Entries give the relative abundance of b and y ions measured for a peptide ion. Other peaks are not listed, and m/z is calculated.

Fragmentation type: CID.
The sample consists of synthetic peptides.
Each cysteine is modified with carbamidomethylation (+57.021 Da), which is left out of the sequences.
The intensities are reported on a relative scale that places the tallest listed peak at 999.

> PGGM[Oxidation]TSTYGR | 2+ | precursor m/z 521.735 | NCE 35
155.081	80	b2
175.119	50	y1
212.103	180	b3
232.140	150	y2
292.145	30	y5++
342.669	20	y6++
359.138	340	b4
395.204	270	y3
416.187	40	y7++
460.186	90	b5
473.208	70	y9++
496.251	410	y4
547.218	40	b6
583.283	789	y5
648.266	50	b7
684.331	999	y6
811.329	40	b8
831.367	130	y7
868.351	30	b9
888.388	500	y8
945.409	809	y9

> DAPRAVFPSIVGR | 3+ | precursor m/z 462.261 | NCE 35
187.071	70	b2
222.650	20	y4++
232.140	40	y2
305.669	380	b6++
314.692	999	y6++
331.209	180	y3
379.203	500	b7++
388.227	220	y7++
427.730	190	b8++
437.761	10	y8++
440.225	130	b4
444.293	529	y4
471.246	40	b9++
511.262	20	b5
527.788	70	b10++
531.325	110	y5
577.322	100	b11++
599.856	260	y11++
605.833	20	b12++
610.331	370	b6
628.378	300	y6
635.375	50	y12++
757.399	549	b7
775.446	50	y7

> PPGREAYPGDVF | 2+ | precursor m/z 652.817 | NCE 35
463.230	10	b9++
520.743	999	b10++
534.256	170	y5
537.278	10	b5
570.278	280	b11++
604.291	40	y11++
608.315	40	b6
697.319	20	y6
771.378	280	b7
1040.480	50	b10
1139.548	10	b11
1207.574	30	y11